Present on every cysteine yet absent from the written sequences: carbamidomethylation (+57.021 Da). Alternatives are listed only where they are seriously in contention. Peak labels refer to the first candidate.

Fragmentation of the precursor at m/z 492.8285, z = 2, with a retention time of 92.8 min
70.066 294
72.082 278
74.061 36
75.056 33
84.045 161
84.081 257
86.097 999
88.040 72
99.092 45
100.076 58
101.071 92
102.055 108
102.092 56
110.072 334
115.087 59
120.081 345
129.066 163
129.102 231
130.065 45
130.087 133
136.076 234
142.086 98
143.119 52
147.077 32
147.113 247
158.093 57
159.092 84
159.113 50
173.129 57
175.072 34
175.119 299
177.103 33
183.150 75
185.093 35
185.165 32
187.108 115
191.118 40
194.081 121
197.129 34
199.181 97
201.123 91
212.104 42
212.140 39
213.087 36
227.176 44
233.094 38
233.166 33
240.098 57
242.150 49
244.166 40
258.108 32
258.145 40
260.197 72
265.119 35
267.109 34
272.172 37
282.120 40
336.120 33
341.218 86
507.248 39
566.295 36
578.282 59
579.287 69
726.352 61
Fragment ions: none
First choice: not identified

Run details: The study's record names Caenorhabditis elegans and Homo sapiens. Proteolysis: trypsin. Instrument = Q Exactive HF; fragmentation = HCD.